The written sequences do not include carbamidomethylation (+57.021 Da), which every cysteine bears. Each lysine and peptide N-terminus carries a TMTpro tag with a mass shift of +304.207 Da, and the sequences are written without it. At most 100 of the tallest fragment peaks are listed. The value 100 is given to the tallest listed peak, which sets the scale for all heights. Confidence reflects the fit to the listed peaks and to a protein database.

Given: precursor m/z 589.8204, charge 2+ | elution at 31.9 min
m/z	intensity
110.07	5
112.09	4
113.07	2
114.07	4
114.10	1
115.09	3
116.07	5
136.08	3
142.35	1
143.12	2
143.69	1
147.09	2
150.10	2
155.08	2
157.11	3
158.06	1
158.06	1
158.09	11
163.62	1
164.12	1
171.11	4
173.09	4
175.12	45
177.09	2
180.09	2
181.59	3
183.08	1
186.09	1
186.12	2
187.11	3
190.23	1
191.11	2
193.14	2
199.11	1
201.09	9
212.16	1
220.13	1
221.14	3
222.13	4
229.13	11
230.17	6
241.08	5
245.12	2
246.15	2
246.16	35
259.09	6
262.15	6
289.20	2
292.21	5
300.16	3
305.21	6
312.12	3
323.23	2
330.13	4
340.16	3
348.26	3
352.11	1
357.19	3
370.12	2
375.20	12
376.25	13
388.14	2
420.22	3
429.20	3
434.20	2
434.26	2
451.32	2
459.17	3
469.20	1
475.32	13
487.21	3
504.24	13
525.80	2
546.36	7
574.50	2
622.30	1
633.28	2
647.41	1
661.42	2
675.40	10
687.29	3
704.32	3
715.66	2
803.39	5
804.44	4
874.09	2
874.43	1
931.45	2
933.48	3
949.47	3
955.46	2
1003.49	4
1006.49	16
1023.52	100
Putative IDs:
  AVAEEEAR 99%
Matched intensity: 46%
Bonds covered: 7 of 7
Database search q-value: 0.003
Protein: MICOS complex subunit Mic60 (Immt, Q8CAQ8)
Protein's organism: Mus musculus
Measured neutral mass: 1177.626 Da
Termini: one end was not made by the enzyme
Interpreted peaks: immonium R-NH3 112.09; y1-H2O 157.11; y1-NH3 158.09; y1 175.12; y2-NH3 229.13; y2 246.16; internal-VAE 300.16; cleaved tag 305.21; internal-AEE-H2O 312.12; internal-AEE 330.13; a1 348.26; y3-H2O 357.19; internal-EEE-H2O 370.12; y3 375.20; b1 376.25; internal-EEE 388.14; internal-VAEE 429.20; internal-AEEE 459.17; b2 475.32; y4-NH3 487.21; y4 504.24; b3 546.36; y5 633.28; a4 647.41; b4 675.40; y6-NH3 687.29; y6 704.32; y7 803.39; b5 804.44; b6 933.48

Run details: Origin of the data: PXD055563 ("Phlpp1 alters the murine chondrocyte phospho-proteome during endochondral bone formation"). Source species: Mus musculus. Proteins were digested with trypsin. The mass spectrometer was Orbitrap Fusion Lumos.